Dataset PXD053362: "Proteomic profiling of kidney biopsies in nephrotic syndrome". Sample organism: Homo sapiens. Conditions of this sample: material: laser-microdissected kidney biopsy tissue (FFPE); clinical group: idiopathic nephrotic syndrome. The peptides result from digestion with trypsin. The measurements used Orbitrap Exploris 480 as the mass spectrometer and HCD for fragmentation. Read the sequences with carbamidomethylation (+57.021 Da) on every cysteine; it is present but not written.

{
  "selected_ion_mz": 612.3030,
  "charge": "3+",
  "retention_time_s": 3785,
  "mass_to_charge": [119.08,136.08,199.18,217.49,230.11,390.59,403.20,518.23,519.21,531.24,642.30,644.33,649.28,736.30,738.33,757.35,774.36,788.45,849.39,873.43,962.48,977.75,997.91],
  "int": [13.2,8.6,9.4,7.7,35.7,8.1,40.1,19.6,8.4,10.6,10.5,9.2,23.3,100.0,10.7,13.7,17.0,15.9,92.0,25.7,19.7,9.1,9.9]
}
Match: TQISETNVILSMDNNR [firm]
Formula: C74H127N23O29S
Calculated mass: 1833.8891 Da
Share of listed intensity explained: 74%
Bonds covered: 8 of 15
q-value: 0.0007
Neutral mass: 1833.887 Da
Order not fixed by the main ion series: T1-Q2, I3-N7, N14-R16
Peaks accounted for:
  403.20 y3
  518.23 y4
  649.28 y5
  736.30 y6
  849.39 y7
  962.48 y8
  230.11 b2
  774.36 b7
  873.43 b8
  642.30 b6-H2O